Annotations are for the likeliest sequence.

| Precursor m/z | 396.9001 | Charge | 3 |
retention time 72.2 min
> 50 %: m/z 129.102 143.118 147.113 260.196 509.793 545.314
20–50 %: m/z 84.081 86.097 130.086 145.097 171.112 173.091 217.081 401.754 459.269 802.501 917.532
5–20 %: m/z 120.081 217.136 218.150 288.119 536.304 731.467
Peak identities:
147.11  y1 +K
260.20  y2 +I
731.47  y6
802.50  y7 +A
401.75  y7++
917.53  y8 +D
459.27  y8++
509.79  y9++ +T
545.31  y10++ +A
171.11  b2 +VA
129.10  y1-H2O
130.09  y1-NH3
536.30  y10-H2O++
143.12  a2
145.10  internal AT-CO
173.09  internal AT
217.08  internal TD
288.12  internal ATD
84.08  imm. K-NH3
86.10  imm. L/I
Match: VATDATKLEIK
How sure: firm, 99%
Competing matches: none found
Modifications: none | Formula: C52H93N13O18 | Backbone bonds with an ion: 7 of 10 | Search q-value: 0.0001 | Protein: Large ribosomal subunit protein uL23 (rplW, Q88QN3) | Residues: 33-43 | Taxon: Pseudomonas putida | Measured neutral mass: 1187.678 Da | Residues the ladder does not order: T6-E9

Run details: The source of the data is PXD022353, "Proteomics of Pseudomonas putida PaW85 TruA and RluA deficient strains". Organism: Pseudomonas putida KT2440. The sample: strain: PaW85 (KT2440 isogenic); material: whole cells; genotype: truA deletion; medium: M9 glucose + casamino acids; time: mid-log phase. Protease: trypsin. Mass spectrometer: LTQ Orbitrap XL.